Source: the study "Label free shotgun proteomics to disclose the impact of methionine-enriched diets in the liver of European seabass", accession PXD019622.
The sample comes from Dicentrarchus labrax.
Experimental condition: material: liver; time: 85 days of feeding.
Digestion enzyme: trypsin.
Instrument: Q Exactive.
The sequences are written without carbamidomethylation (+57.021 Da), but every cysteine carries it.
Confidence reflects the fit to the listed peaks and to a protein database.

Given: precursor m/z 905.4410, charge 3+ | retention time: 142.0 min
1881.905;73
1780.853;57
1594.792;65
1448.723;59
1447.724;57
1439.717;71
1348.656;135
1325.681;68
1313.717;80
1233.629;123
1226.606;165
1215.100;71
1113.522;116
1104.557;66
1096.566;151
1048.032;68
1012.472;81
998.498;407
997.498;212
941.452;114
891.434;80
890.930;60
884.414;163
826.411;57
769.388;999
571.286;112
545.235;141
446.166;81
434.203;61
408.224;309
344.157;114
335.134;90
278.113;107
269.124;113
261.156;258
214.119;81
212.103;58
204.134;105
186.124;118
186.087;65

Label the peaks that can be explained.
mz,ion
204.134,y2
261.156,y3
408.224,y4
571.286,y5
769.388,y7
884.414,y8
997.498,y9
1096.566,y10
1233.629,y11
1348.656,y12
1447.724,y13
1594.792,y14
1780.853,y16
890.930,y16++
1881.905,y17
941.452,y17++
1104.557,y20++
344.157,b4
186.124,y2-H2O
269.124,b3-H2O
186.087,internal QG
214.119,internal NV
278.113,internal YN
335.134,internal GYN
434.203,internal GYNV
891.434,y16++ M+1
1448.723,y13 M+1

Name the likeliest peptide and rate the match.
GTQGYNVLTGEFVDHVLDPTYFGGK
Confidence in the match: 0.99